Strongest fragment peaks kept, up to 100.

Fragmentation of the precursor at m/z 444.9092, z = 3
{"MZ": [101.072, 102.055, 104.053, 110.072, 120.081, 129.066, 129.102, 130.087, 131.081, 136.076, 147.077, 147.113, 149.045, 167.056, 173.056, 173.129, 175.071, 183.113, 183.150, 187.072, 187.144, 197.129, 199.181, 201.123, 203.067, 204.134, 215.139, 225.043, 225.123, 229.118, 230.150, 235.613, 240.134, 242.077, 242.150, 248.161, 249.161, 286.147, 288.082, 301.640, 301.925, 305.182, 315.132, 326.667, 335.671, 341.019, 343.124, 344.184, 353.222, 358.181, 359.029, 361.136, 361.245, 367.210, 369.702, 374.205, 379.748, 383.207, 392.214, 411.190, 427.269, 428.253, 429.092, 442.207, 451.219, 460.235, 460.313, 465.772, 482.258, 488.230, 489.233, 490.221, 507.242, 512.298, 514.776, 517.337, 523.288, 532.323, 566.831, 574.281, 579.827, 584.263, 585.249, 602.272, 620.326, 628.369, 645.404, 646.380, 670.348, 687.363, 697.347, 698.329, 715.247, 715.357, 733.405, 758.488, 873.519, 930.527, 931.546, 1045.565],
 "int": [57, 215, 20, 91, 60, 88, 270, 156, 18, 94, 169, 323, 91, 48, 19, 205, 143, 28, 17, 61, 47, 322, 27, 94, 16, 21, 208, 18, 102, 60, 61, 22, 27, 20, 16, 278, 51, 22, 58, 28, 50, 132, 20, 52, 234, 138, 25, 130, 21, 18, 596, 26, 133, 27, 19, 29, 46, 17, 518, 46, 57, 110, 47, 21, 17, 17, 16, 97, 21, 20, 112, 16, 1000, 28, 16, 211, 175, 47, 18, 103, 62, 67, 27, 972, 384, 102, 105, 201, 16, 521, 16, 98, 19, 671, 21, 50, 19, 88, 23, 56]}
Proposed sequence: SSLDGDIIRTQK
Confidence in the match: firm, 98%
Other contenders: none
PTMs: none
Calculated mass: 1331.7045 Da
Protein match: Leucyl-cystinyl aminopeptidase (Lnpep, Q8C129)
Position in protein: 912-923
Peak annotations: 147.113 y1, 129.102 y1-H2O, 523.288 y9++, 147.077 a2, 130.087 y1-NH3, 175.071 b2, 428.253 y7-H2O++, 645.404 y5, 465.772 y8++, 579.827 y10++, 101.072 imm(Q), 1045.565 y9, 758.488 y6, 532.323 y4, 379.748 y6++, 873.519 y7, 514.776 y9-NH3++
Probable second peptide in the scan: ERVCNLIDSGTK/3 at m/z 445.56, with 248.161 y2, 305.182 y3, 392.214 y4, 488.230 b4, 507.242 y5, 602.272 b5, 620.326 y6, 715.357 b6, 733.405 y7

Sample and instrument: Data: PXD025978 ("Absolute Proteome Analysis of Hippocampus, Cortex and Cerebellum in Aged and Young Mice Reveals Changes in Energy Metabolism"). Sample origin: Mus musculus. Recorded for this sample: strain: C57BL/10J; extract: SDS lysate, MED FASP LysC and trypsin digest. The protease used was trypsin. Note that the data were acquired on Q Exactive HF with HCD fragmentation.